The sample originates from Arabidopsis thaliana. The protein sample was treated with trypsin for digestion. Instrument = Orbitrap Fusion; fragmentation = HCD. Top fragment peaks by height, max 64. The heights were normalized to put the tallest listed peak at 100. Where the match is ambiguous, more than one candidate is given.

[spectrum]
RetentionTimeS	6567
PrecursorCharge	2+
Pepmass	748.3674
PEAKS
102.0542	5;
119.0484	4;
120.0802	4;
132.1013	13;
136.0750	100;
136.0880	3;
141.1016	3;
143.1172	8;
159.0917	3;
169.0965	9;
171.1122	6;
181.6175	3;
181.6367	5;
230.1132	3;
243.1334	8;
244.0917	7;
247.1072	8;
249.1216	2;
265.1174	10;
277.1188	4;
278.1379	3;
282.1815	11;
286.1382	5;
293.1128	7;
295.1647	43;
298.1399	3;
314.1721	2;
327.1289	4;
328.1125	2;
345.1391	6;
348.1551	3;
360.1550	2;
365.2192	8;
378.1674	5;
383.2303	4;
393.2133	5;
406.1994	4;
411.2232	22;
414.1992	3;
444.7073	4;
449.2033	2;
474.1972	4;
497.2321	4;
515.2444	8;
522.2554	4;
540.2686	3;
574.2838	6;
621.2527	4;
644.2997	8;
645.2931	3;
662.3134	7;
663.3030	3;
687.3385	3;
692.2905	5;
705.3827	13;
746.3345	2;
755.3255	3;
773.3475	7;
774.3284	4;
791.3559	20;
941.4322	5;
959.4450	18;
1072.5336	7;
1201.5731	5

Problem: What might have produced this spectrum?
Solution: {"AVDQTFEPAIEYL": "firm, 99%"}

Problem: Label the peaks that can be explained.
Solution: 136.0750 = Imm-Y | 295.1647 = y2 | 411.2232 = int. EPAI | 791.3559 = b7 | 959.4450 = b9 | 132.1013 = y1 | 705.3827 = y6 | 282.1815 = int. PAI | 265.1174 = int. EY-CO | 169.0965 = int. PA | 644.2997 = b6-H2O | 243.1334 = int. IE | 515.2444 = b5 | 143.1172 = a2 | 1072.5336 = b10 | 773.3475 = b7-H2O | 293.1128 = int. EY | 662.3134 = b6 | 244.0917 = int. DQ | 171.1122 = b2 | 574.2838 = int. PAIEY | 345.1391 = int. DQT | 102.0542 = Imm-E | 941.4322 = b9-H2O | 286.1382 = b3 | 378.1674 = int. TFE | 1201.5731 = b11 | 406.1994 = y3-H2O | 497.2321 = b5-H2O | 327.1289 = int. DQT-H2O | 120.0802 = Imm-F | 774.3284 = b7-NH3 | 277.1188 = int. FE | 414.1992 = b4 | 141.1016 = int. PA-CO | 645.2931 = b6-NH3 | 298.1399 = int. EPA | 230.1132 = int. QT | 249.1216 = int. TF | 360.1550 = int. TFE-H2O | 314.1721 = int. AIE

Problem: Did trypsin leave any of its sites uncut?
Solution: No missed sites.

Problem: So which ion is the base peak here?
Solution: The ion observed at m/z 136.0750 is Imm-Y. It represents the immonium ion of tyrosine.

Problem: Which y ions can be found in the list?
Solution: y1, y2 and y6.